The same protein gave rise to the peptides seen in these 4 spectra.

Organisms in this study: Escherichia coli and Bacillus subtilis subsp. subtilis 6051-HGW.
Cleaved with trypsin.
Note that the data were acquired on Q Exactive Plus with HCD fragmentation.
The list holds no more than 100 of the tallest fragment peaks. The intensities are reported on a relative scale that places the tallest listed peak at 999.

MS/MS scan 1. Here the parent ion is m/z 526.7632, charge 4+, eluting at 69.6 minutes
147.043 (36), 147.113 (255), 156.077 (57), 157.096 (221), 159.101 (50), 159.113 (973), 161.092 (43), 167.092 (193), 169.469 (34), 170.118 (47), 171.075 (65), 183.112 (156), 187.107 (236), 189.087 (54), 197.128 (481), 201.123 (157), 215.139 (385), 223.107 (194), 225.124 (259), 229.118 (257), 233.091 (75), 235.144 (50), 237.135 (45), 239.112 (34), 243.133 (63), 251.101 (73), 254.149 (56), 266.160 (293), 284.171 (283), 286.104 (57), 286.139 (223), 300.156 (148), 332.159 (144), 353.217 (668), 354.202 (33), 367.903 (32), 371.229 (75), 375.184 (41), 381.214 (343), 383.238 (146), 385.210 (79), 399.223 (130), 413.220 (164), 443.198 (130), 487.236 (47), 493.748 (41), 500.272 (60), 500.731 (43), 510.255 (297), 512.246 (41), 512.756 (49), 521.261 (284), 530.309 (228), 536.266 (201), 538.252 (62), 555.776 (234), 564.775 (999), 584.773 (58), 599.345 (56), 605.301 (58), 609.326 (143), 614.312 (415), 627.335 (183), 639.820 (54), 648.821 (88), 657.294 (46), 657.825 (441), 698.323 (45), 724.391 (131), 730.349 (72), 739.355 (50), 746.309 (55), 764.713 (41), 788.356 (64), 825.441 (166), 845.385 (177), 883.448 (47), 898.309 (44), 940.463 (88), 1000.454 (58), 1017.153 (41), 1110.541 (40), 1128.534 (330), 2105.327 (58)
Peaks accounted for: 147.113 -> y_1+ +K, 284.171 -> y_2+ +H, 383.238 -> y_3+ +V, 530.309 -> y_4+ +F, 724.391 -> y_5+ +H[Carbamidomethyl], 825.441 -> y_6+ +T, 413.220 -> y_6++, 940.463 -> y_7+ +D, 521.261 -> y_8++ +T, 1128.534 -> y_9+ +S, 564.775 -> y_9++, 614.312 -> y_10++ +V, 657.825 -> y_11++ +S, 739.355 -> y_12++ +Y, 243.133 -> b_2+ +EL, 300.156 -> b_3+ +G, 399.223 -> b_4+ +V, 627.335 -> b_6+ +EV, 266.160 -> y_2-H2O+, 512.246 -> y_8-H2O++, 512.756 -> y_8-NH3++, 1110.541 -> y_9-H2O+, 555.776 -> y_9-H2O++, 605.301 -> y_10-H2O++, 648.821 -> y_11-H2O++, 730.349 -> y_12-H2O++, 225.124 -> b_2-H2O+, 381.214 -> b_4-H2O+, 510.255 -> b_5-H2O+, 609.326 -> b_6-H2O+, 215.139 -> a_2+, 371.229 -> a_4+, 157.096 -> int. GV, 159.113 -> int. SV-CO, 161.092 -> int. ST-CO, 171.075 -> int. ST-H2O, 187.107 -> int. SV, 189.087 -> int. ST, 201.123 -> int. VE-CO, 223.107 -> int. YS-CO, 229.118 -> int. VE, 233.091 -> int. YS-H2O, 237.135 -> int. VH, 251.101 -> int. YS, 286.139 -> int. GVE, 385.210 -> int. GVEV
Likeliest peptide: ELGVEVYSVSTDTH[Carbamidomethyl]FVHK
Est. probability: 90%

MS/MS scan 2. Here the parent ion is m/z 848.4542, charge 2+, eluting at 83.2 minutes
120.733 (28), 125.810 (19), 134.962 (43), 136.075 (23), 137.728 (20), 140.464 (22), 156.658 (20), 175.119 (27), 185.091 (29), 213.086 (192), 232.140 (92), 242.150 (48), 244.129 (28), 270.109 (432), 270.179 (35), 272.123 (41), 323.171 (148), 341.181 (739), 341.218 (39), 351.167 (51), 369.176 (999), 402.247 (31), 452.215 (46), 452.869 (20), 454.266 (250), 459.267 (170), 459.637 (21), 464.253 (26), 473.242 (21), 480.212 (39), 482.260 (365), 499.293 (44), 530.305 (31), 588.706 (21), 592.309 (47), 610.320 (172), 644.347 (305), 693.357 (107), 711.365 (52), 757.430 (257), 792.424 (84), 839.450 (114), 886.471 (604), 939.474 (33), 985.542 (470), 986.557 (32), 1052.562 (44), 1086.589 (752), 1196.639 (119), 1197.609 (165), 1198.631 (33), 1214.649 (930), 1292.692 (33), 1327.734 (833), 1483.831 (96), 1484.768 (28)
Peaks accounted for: 175.119 -> y_1+ +R, 232.140 -> y_2+ +G, 402.247 -> y_4+ +GI, 459.267 -> y_5+ +G, 530.305 -> y_6+ +A, 644.347 -> y_7+ +N, 757.430 -> y_8+ +I, 886.471 -> y_9+ +E, 985.542 -> y_10+ +V, 1086.589 -> y_11+ +T, 1214.649 -> y_12+ +Q, 1327.734 -> y_13+ +I, 1483.831 -> y_15+ +GV, 213.086 -> b_2+ +PD, 270.109 -> b_3+ +G, 369.176 -> b_4+ +V, 482.260 -> b_5+ +I, 610.320 -> b_6+ +Q, 711.365 -> b_7+ +T, 939.474 -> b_9+ +VE, 1052.562 -> b_10+ +I, 1196.639 -> y_12-H2O+, 351.167 -> b_4-H2O+, 464.253 -> b_5-H2O+, 592.309 -> b_6-H2O+, 693.357 -> b_7-H2O+, 792.424 -> b_8-H2O+, 185.091 -> a_2+, 341.181 -> a_4+, 454.266 -> a_5+, 839.450 -> precursor-H2O++, 242.150 -> int. IQ, 270.179 -> int. GVI, 272.123 -> int. DGV, 341.218 -> int. VIQ
Likeliest peptide: PDGVIQTVEINAGGIGR
Est. probability: 99%

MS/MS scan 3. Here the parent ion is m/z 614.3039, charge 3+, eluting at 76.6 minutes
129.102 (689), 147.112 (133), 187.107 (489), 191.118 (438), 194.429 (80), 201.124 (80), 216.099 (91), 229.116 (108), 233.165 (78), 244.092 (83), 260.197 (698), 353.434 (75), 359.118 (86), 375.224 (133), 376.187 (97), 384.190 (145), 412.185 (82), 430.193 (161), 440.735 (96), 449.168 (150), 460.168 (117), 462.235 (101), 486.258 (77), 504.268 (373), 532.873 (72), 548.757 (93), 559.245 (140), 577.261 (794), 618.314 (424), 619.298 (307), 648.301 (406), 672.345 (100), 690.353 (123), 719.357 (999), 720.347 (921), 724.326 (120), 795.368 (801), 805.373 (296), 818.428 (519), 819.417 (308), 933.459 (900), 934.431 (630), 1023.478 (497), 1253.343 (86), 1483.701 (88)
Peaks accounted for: 147.112 -> y_1+ +K, 260.197 -> y_2+ +L, 375.224 -> y_3+ +D, 504.268 -> y_4+ +E, 618.314 -> y_5+ +N, 719.357 -> y_6+ +T, 818.428 -> y_7+ +V, 933.459 -> y_8+ +D, 462.235 -> b_4+, 648.301 -> b_6+ +GE, 795.368 -> b_7+ +F, 1023.478 -> b_9+ +ID, 129.102 -> y_1-H2O+, 486.258 -> y_4-H2O+, 191.118 -> a_2+, 201.124 -> int. VT, 216.099 -> int. TN, 229.116 -> int. ID, 244.092 -> int. NE, 359.118 -> int. NED, 376.187 -> int. FID, 430.193 -> int. KN[Deamidated]GE, 449.168 -> int. N[Deamidated]GEF, 460.168 -> int. TNED
Likeliest peptide: AFKN[Deamidated]GEFIDVTNEDLK
Est. probability: 95%

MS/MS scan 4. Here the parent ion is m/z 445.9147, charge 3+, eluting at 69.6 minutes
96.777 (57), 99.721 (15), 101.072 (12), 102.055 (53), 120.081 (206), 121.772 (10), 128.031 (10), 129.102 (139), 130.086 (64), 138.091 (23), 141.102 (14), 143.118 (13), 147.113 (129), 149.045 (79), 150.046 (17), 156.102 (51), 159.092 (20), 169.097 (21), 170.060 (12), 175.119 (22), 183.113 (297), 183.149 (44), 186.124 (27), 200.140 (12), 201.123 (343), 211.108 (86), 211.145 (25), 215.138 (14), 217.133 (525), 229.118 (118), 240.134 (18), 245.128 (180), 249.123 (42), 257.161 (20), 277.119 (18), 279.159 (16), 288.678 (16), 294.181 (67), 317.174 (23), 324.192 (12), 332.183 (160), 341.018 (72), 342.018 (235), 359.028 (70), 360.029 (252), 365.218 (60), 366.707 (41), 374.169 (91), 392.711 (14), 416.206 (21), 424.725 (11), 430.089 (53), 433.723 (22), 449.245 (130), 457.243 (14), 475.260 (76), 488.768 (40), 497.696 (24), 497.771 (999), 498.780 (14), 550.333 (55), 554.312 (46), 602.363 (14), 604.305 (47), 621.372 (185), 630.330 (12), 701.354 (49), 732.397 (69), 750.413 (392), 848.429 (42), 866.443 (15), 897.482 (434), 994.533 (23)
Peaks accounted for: 147.113 -> y_1+ +K, 294.181 -> y_2+ +F, 365.218 -> y_3+ +A, 183.113 -> y_3++, 550.333 -> y_4+ +K[Carbamidomethyl], 621.372 -> y_5+ +A, 750.413 -> y_6+ +E, 897.482 -> y_7+ +F, 449.245 -> y_7++, 994.533 -> y_8+ +P, 497.771 -> y_8++, 332.183 -> y_8+++, 554.312 -> y_9++ +L, 229.118 -> b_2+ +EV, 129.102 -> y_1-H2O+, 130.086 -> y_1-NH3+, 732.397 -> y_6-H2O+, 366.707 -> y_6-H2O++, 488.768 -> y_8-H2O++, 211.108 -> b_2-H2O+, 324.192 -> b_3-H2O+, 102.055 -> a_1+, 201.123 -> a_2+, 183.149 -> int. LP-CO, 211.145 -> int. LP, 217.133 -> int. PF-CO, 245.128 -> int. PF, 249.123 -> int. FE-CO, 257.161 -> int. AK[Carbamidomethyl], 277.119 -> int. FE, 374.169 -> int. PFE, 457.243 -> int. EAK[Carbamidomethyl]A, 120.081 -> imm. F
Likeliest peptide: EVLPFEAK[Carbamidomethyl]AFK
Est. probability: 90%

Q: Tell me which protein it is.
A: Alkyl hydroperoxide reductase C (ahpC, P80239, Bacillus subtilis).

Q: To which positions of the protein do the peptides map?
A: EVLPFEAKAFK (7-17), AFKNGEFIDVTNEDLK (15-30), ELGVEVYSVSTDTHFVHK (63-80), PDGVIQTVEINAGGIGR (127-143).

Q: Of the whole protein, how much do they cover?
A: Coverage by residue: 59 of 187 (32%).